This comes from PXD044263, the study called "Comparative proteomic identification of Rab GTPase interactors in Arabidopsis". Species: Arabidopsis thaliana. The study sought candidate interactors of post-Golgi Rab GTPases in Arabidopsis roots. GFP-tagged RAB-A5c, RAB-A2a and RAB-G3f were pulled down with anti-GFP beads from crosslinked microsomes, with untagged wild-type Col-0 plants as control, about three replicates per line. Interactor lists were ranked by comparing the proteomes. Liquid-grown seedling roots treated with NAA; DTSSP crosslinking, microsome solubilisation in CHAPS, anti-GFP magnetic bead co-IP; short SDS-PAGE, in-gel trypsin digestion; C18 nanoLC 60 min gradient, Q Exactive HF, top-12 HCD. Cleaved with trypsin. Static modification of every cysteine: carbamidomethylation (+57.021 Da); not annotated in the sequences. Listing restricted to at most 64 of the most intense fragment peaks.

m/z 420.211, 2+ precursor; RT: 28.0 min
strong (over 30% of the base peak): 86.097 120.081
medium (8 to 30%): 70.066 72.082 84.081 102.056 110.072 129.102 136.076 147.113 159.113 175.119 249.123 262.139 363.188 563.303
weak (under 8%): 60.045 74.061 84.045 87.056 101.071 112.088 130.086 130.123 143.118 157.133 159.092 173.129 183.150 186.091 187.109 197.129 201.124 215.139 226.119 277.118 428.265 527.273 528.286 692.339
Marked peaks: 147.113 is y1 +K, 262.139 is y2 +D, 363.188 is y3 +T, 563.303 is y5 +SL, 692.339 is y6 +E, 277.118 is b2 +FE, 129.102 is y1-H2O, 130.086 is y1-NH3, 249.123 is a2, 173.129 is int(SL-CO), 197.129 is int(LT-H2O), 201.124 is int(SL), 215.139 is int(LT), 60.045 is imm(S), 74.061 is imm(T), 84.045 is imm(E-H2O), 84.081 is imm(K-NH3), 86.097 is imm(L/I), 102.056 is imm(E), 120.081 is imm(F)
ID: FESLTDK
P(correct): 99%
PTMs: none
Formula: C37H58N8O14
Monoisotopic mass: 838.4072 Da
Explained intensity: 73%
Cleavages seen: 5 of 6
Measured neutral mass: 838.407 Da